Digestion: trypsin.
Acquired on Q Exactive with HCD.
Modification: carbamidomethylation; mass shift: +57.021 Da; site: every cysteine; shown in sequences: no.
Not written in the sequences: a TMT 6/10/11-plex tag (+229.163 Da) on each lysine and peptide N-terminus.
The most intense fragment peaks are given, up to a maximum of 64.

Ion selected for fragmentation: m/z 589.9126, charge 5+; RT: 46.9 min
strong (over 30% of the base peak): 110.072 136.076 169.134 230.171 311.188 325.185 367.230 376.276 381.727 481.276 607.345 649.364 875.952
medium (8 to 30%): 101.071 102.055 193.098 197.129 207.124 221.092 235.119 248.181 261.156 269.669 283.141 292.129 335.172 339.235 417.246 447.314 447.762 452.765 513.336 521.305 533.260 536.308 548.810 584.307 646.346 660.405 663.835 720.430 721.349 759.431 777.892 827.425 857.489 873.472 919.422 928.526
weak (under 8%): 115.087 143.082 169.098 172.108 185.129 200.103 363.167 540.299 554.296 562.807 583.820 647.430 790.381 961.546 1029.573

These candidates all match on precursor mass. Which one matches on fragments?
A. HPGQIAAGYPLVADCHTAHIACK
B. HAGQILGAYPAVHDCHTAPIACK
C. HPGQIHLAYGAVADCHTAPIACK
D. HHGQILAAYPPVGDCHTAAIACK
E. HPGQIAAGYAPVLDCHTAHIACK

(E)

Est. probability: 0.99
Peak identities: 136.08 Y immonium, 325.19 b4^2, 367.23 b1, 230.17 intact tag, 607.35 y3, 110.07 H immonium, 376.28 y1, 381.73 b5^2, 169.13 int. PV-CO, 649.36 b4, 481.28 b8^2, 875.95 y13^2, 417.25 b6^2, 536.31 y2, 777.89 y11^2, 197.13 int. PV, 101.07 Q immonium, 521.31 b3, 720.43 y4, 292.13 int. AGY, 193.10 int. GY-CO, 283.14 int. PGQ, 857.49 y5, 452.77 b7^2, 721.35 y10^2, 339.24 a1, 221.09 int. GY, 928.53 y6, 663.84 y9^2, 261.16 b3^2, 584.31 y13^3, 827.43 y12^2, 1029.57 y7, 363.17 int. AAGY, 143.08 int. AA, 562.81 b9^2, 169.10 int. AP, 200.10 int. AAG, 583.82 y8^2, 115.09 int. AA-CO, 961.55 b8, 554.30 b9-NH3^2, 185.13 int. IA